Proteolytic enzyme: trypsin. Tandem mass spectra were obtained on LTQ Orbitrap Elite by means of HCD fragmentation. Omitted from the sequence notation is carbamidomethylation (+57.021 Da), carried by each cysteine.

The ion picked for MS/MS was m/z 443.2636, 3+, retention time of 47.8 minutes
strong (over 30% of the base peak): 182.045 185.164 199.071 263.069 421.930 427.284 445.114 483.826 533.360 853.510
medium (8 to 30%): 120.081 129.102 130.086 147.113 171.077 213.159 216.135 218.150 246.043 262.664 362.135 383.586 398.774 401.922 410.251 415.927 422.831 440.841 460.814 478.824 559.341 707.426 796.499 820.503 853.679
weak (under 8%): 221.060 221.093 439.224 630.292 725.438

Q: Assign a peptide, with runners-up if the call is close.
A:
1) DM[Oxidation]VIGPVRLLAK (confidence 99%)

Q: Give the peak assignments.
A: 129.102 -> y1-H2O, 130.086 -> y1-NH3, 147.113 -> y1, 185.164 -> int. VI-CO, 199.071 -> b2-CH4SO, 213.159 -> int. VI, 218.150 -> y2, 263.069 -> b2, 362.135 -> b3, 398.774 -> y7++, 410.251 -> int. GPVR, 421.930 -> p-CH4SO+++, 427.284 -> y8++, 483.826 -> y9++, 533.360 -> y10++

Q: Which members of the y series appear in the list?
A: y1, y2, y7, y8, y9 and y10.

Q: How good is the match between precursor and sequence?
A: The error is -0.3 ppm relative to the theoretical m/z of 443.2637.